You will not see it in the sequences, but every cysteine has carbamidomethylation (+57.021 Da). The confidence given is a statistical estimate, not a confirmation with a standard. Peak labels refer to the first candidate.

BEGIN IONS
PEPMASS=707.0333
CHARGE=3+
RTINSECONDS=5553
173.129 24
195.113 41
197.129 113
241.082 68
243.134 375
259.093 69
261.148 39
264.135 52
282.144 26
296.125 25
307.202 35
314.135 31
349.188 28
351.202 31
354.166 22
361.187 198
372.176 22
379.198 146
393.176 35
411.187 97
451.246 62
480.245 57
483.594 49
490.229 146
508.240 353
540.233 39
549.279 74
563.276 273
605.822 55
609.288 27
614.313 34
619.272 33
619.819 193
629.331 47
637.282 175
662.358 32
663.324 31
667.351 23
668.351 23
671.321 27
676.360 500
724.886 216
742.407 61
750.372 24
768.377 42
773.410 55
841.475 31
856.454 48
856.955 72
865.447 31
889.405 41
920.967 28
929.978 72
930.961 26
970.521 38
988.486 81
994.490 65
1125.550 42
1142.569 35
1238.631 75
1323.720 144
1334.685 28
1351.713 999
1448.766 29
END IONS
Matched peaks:
- b12, 1351.713
- b12++, 676.360
- y2-H2O, 243.134
- PPPSE internal, 508.240
- b10++, 563.276
- b13++, 724.886
- b11++, 619.819
- PPPSEE internal, 637.282
- PPPS internal, 379.198
- a12, 1323.720
- PPSE internal, 411.187
- b9, 988.486
- b11, 1238.631
- b16-H2O++ isotope, 856.955
- b17++, 929.978
- EE internal, 259.093
- EE-H2O internal, 241.082
- b18++, 994.490
- b14++, 773.410
- PPS-H2O internal, 264.135
- b16-H2O++, 856.454
- y7, 768.377
- b10, 1125.550
- PP internal, 195.113
- y2, 261.148
- PPSEE internal, 540.233
- PSE internal, 314.135
- b16++, 865.447
- b6, 663.324
- b13, 1448.766
- b12-NH3, 1334.685
- b17-H2O++, 920.967
- y6, 671.321
- PPS internal, 282.144
- PSE-H2O internal, 296.125
- y7-H2O, 750.372
- b12-H2O++, 667.351
- y3-H2O, 372.176
Possible identities: {"SGNTFRPEVHLLPPPSEEL": 0.99}
Mods: none
Precursor mass error: +1.7 ppm
Share of listed intensity explained: 77%
Cleavages seen: 10 of 18
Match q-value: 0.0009
Measured neutral mass: 2118.078 Da
Stretches of unproven order: S1-R6, P7-V9, P15-S16

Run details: Protein cleavage by trypsin.